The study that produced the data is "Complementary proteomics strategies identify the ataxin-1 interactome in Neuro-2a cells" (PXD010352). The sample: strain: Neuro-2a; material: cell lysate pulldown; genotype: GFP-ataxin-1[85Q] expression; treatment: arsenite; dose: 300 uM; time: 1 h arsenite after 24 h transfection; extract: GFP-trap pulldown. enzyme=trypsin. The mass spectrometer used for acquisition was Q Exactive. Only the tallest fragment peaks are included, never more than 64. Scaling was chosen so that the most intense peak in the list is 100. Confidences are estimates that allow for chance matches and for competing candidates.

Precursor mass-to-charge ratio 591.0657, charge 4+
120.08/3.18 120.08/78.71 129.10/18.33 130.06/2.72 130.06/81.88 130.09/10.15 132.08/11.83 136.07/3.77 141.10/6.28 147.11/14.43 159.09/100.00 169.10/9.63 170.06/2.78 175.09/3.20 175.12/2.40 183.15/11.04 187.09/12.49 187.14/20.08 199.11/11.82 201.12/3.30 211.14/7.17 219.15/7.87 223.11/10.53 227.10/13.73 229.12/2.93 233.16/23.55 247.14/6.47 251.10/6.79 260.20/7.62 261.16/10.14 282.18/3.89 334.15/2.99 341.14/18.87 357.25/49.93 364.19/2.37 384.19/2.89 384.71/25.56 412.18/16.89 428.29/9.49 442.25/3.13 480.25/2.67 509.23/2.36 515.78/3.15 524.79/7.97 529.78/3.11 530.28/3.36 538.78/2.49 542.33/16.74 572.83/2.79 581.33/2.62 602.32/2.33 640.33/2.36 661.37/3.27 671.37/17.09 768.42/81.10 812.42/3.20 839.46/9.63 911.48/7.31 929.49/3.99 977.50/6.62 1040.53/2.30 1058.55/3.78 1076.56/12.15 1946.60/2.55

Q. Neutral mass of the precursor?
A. Computed: 2360.234 Da. Method: (m/z − 1.00728) × 4.

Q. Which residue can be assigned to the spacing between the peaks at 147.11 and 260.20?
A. With a residue mass of 113.08, leucine or isoleucine (L/I) matches the gap of 113.09.

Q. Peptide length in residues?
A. Length: 20 residues.

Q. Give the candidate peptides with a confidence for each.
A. ESKKEDLVFIFWAPENAPLK 99%

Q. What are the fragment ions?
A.
- 120.08: imm F
- 129.10: y1-H2O
- 130.09: y1-NH3
- 141.10: internal AP-CO
- 147.11: y1
- 159.09: imm W
- 169.10: internal AP
- 183.15: internal PL-CO
- 199.11: internal PE-CO
- 201.12: internal DL-CO
- 211.14: internal PL
- 219.15: internal VF-CO
- 227.10: internal PE
- 229.12: internal DL
- 233.16: internal FI-CO
- 247.14: internal VF
- 260.20: y2
- 261.16: internal FI
- 282.18: internal APL
- 334.15: internal FW
- 341.14: internal PEN
- 357.25: y3
- 384.71: y7 2+
- 412.18: internal APEN
- 428.29: y4
- 509.23: internal PENAP
- 529.78: b9-H2O 2+
- 530.28: b9-H2O 2+ isotope
- 538.78: b9 2+
- 542.33: y5
- 602.32: b5
- 671.37: y6
- 768.42: y7
- 812.42: b7-H2O
- 839.46: y8
- 911.48: b8-H2O
- 929.49: b8
- 1058.55: b9-H2O
- 1076.56: b9

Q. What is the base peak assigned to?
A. The ion imm W accounts for m/z 159.09: the immonium ion of tryptophan.

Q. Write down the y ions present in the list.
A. y1, y2, y3, y4, y5, y6, y7 and y8.